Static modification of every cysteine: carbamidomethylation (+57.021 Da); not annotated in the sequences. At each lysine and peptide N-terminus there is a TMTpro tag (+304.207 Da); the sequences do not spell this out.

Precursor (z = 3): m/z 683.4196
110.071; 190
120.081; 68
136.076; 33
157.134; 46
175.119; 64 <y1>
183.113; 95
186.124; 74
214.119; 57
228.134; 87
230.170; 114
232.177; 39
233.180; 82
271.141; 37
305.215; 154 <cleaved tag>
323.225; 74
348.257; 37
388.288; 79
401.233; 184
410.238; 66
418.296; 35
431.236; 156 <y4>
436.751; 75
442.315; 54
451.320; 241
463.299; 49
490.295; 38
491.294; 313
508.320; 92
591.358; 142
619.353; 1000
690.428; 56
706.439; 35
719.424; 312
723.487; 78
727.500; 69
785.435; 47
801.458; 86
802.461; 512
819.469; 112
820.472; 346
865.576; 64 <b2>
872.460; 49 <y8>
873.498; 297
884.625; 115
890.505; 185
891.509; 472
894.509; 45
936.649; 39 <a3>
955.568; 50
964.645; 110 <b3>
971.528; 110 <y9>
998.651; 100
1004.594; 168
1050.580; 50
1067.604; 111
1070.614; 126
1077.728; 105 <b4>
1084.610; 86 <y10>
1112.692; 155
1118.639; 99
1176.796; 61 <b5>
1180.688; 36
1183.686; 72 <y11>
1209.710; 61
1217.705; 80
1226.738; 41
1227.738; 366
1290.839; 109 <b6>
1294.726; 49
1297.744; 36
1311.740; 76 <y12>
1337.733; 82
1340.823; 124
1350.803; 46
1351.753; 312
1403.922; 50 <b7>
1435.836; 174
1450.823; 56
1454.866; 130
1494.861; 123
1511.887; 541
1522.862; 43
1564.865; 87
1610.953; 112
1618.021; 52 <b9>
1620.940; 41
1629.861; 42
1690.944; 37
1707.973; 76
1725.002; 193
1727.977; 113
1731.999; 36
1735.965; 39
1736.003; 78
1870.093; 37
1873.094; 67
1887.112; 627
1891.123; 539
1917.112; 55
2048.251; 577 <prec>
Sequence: KQVIVNLVDQAGR (confidence 90%)
Calculated mass: 2047.2399 Da
Intensity explained: 14%
Bonds covered: 9 of 12
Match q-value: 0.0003
Likely co-fragmented peptide: WQVTAINVGNINNDKK (4+, m/z 682.40): y1 (451.320), b2 (619.353), b4 (819.469), b5 (890.505), y3 (998.651), y4 (1112.692), y5 (1226.738)

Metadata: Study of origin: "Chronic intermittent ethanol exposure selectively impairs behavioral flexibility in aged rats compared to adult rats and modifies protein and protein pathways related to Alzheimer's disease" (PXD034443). The sample was prepared from Rattus norvegicus. Conditions of this sample: material: hippocampus; time: aged (70 weeks old at start); tmt mix: ethanol gavage and water gavage rats; fraction: 18. Protease used: trypsin. The instrument in this experiment was Q Exactive HF.